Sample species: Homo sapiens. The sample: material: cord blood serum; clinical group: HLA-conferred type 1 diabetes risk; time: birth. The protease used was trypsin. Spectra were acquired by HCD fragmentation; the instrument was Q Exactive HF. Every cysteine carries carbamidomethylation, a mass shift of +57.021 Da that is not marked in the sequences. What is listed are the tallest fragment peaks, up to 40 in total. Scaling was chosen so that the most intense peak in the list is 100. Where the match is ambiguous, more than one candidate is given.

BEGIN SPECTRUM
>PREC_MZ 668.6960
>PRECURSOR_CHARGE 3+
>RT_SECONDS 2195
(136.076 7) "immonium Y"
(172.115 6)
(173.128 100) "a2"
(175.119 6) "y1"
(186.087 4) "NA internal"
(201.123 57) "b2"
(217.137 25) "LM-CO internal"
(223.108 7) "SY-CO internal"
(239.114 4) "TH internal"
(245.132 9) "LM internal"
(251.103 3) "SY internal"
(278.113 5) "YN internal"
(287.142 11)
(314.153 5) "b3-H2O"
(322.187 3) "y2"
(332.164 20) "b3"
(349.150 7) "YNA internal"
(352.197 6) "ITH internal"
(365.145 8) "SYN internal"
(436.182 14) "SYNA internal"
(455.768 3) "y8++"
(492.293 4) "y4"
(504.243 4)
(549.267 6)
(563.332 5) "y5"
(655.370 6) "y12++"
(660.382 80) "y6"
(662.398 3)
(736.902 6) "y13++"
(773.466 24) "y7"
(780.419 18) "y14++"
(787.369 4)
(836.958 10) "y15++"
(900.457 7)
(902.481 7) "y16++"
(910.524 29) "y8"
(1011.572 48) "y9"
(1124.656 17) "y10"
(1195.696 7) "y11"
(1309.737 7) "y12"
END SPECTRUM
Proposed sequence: SLMLSYNAITHLPAGIFR - 0.99
PTMs: none
Formula: C92H146N24O24S
Precursor mass error: -0.0 ppm
Matched intensity: 93%
Bonds covered: 15 of 17
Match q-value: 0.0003
Species: Homo sapiens
Residues whose order the peaks leave open: S1-L2, G15-I16